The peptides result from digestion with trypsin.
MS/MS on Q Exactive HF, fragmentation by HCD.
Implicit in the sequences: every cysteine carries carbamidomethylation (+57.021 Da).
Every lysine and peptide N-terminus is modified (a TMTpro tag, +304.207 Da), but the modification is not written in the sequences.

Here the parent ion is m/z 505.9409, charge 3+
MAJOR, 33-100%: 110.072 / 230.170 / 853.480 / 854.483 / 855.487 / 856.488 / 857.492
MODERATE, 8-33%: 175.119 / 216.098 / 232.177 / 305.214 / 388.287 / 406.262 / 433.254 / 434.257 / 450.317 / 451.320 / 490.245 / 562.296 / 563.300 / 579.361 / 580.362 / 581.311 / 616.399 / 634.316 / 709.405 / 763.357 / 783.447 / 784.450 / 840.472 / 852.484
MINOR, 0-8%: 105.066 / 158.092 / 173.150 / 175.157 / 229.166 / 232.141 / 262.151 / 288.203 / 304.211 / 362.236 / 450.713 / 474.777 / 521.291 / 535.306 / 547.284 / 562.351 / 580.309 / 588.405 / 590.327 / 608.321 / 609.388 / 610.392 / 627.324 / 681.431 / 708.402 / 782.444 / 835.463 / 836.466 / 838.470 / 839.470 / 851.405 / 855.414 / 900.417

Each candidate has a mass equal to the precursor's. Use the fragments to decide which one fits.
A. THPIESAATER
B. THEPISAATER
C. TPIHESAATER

Candidate C. Matched ions (b and y): 5 for A, 4 for B and 8 for C.

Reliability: 99%
Marked peaks:
y1: 175.119
y5: 547.284
y6: 634.316
y7: 763.357
y8: 900.417
y8²⁺: 450.713
b1: 406.262
b3: 616.399
y1-NH3: 158.092
a3: 588.405
imm(H): 110.072
intact tag: 305.214